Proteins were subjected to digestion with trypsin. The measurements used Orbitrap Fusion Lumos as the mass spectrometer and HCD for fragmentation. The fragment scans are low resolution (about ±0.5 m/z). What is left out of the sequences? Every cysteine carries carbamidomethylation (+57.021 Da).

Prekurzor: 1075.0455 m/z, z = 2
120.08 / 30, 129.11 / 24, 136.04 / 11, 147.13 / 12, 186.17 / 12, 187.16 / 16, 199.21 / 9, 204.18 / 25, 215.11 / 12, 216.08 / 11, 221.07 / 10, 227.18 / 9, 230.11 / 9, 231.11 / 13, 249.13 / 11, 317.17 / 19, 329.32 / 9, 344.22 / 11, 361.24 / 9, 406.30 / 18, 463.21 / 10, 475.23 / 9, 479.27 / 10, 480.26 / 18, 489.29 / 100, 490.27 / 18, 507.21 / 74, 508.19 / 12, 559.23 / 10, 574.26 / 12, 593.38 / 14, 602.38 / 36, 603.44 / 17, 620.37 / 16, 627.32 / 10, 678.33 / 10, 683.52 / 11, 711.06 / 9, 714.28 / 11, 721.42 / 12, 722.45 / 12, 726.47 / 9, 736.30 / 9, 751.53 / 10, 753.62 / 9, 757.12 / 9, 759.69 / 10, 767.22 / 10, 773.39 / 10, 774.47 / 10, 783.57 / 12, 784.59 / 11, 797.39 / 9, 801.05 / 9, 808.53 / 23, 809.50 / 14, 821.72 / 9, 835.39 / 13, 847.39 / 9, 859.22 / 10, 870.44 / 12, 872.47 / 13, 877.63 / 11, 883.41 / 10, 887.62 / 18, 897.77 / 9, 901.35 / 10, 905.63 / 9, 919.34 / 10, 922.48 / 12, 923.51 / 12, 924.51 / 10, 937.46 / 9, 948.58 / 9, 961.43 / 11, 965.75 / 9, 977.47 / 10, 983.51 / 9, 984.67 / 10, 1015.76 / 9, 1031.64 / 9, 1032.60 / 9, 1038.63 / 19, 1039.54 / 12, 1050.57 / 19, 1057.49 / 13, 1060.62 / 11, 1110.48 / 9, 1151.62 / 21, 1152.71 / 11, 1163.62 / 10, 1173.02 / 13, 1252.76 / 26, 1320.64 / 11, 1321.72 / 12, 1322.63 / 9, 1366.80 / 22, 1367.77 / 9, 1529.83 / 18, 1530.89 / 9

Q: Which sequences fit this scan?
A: {"[Gln->pyro-Glu]-QFFTLYNTLDDSKLYLGK": "near certain, 99%"}

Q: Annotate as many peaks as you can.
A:
mz,ion
147.13,y1 +K
204.18,y2 +G
317.17,y3 +L
480.26,y4 +Y
593.38,y5 +L
721.42,y6 +K
808.53,y7 +S
1038.63,y9 +DD
1151.62,y10 +L
1252.76,y11 +T
1366.80,y12 +N
1529.83,y13 +Y
872.47,y15(2+) +TL
406.30,b3 +[Gln->pyro-Glu]-QFF
507.21,b4 +T
620.37,b5 +L
129.11,y1-H2O
186.17,y2-H2O
187.16,y2-NH3
489.29,b4-H2O
602.38,b5-H2O
231.11,a2
479.27,a4
120.08,F immonium
136.04,Y immonium
508.19,b4 13C
603.44,b5-H2O 13C
809.50,y7 13C
1039.54,y9 13C
1152.71,y10 13C
1367.77,y12 13C
1530.89,y13 13C